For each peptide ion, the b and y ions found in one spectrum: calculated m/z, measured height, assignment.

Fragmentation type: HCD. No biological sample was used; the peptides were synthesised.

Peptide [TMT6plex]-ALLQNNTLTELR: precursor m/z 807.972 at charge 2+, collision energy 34
m=175.119;h=53 y1
m=288.203;h=100 y2
m=301.207;h=87 b1
m=414.291;h=85 b2
m=417.246;h=7 y3
m=518.293;h=11 y4
m=527.375;h=54 b3
m=631.377;h=6 y5
m=655.434;h=29 b4
m=732.425;h=8 y6
m=769.477;h=15 b5
m=846.468;h=11 y7
m=883.520;h=13 b6
m=960.511;h=20 y8
m=984.568;h=15 b7
m=1088.569;h=32 y9
m=1097.652;h=12 b8
m=1198.699;h=8 b9
m=1201.654;h=32 y10
m=1314.738;h=27 y11
m=1327.742;h=17 b10
m=1440.826;h=9 b11

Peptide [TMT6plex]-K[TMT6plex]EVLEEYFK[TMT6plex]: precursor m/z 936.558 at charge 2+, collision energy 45
m=376.276;h=50 y1
m=464.815;h=7 b4^2
m=523.344;h=30 y2
m=529.337;h=13 b5^2
m=587.428;h=72 b1
m=593.858;h=6 b6^2
m=686.407;h=19 y3
m=716.471;h=100 b2
m=815.539;h=41 b3
m=928.623;h=25 b4
m=944.493;h=7 y5
m=1057.666;h=29 b5
m=1156.645;h=3 y7
m=1186.708;h=18 b6
m=1285.688;h=2 y8
m=1349.772;h=4 b7

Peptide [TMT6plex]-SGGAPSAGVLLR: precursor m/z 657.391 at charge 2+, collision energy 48
m=175.119;h=100 y1
m=288.203;h=12 y2
m=317.202;h=17 b1
m=374.224;h=12 b2
m=401.287;h=6 y3
m=431.245;h=32 b3
m=500.355;h=2 y4
m=502.282;h=62 b4
m=557.377;h=4 y5
m=599.335;h=2 b5
m=628.414;h=3 y6
m=686.367;h=15 b6
m=715.446;h=3 y7
m=757.404;h=11 b7
m=812.499;h=5 y8
m=814.426;h=36 b8
m=883.536;h=1 y9
m=913.494;h=6 b9
m=940.557;h=1 y10
m=997.579;h=2 y11

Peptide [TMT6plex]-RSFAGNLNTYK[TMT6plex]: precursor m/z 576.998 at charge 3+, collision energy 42
m=193.639;h=4 b1^2
m=237.155;h=6 b2^2
m=310.690;h=3 b3^2
m=346.208;h=6 b4^2
m=374.719;h=11 b5^2
m=376.276;h=100 y1
m=386.271;h=9 b1
m=431.740;h=80 b6^2
m=473.303;h=3 b2
m=488.282;h=14 b7^2
m=539.339;h=69 y2
m=545.304;h=30 b8^2
m=595.828;h=4 b9^2
m=620.372;h=3 b3
m=640.387;h=45 y3
m=691.409;h=6 b4
m=748.430;h=16 b5
m=754.430;h=27 y4
m=862.473;h=50 b6
m=867.514;h=2 y5
m=975.557;h=5 b7
m=1089.600;h=6 b8

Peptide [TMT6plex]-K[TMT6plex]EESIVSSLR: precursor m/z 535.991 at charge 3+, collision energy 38
m=175.119;h=100 y1
m=288.203;h=7 y2
m=294.218;h=11 b1^2
m=358.739;h=24 b2^2
m=375.235;h=5 y3
m=423.260;h=42 b3^2
m=462.267;h=20 y4
m=466.776;h=58 b4^2
m=523.318;h=82 b5^2
m=561.336;h=22 y5
m=572.853;h=60 b6^2
m=616.369;h=56 b7^2
m=659.885;h=31 b8^2
m=674.420;h=18 y6
m=761.452;h=25 y7
m=890.494;h=16 y8
m=1019.537;h=15 y9
m=1045.629;h=4 b5